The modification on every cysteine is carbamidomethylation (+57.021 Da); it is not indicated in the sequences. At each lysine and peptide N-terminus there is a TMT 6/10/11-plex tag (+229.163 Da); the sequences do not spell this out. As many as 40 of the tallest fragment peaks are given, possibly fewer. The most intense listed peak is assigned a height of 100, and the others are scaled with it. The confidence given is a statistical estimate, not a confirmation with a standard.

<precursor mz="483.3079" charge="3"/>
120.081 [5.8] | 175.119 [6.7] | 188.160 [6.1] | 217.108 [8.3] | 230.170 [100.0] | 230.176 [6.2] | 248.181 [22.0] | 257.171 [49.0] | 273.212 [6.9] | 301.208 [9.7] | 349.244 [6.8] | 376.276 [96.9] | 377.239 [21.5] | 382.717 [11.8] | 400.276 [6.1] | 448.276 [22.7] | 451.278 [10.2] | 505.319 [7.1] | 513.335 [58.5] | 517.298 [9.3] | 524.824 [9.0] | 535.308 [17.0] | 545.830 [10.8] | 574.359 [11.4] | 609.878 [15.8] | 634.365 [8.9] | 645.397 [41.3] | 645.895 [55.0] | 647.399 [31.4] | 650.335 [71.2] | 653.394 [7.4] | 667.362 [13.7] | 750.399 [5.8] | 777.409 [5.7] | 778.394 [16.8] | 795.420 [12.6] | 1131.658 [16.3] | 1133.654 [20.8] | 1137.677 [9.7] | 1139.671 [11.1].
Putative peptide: AVGKEEK
Posterior probability: 98%
Modified residues: only the fixed ones
Elemental formula: C56[13C]12H117N12[15N]3O18
Calculated monoisotopic mass: 1446.9015 Da
Bond coverage: 5 of 6
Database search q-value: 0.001
Fragment matches: 230.170 = whole tag | 273.212 = a(1) | 301.208 = b(1) | 376.276 = y(1) | 400.276 = b(2) | 505.319 = y(2) | 524.824 = y(5)++ | 574.359 = y(6)++ | 634.365 = y(3)

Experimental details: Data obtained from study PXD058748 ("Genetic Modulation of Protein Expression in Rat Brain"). This sample is of Rattus norvegicus origin. Experimental condition: material: whole brain. Enzymatic digestion was performed using trypsin. MS/MS on Orbitrap Fusion, fragmentation by HCD.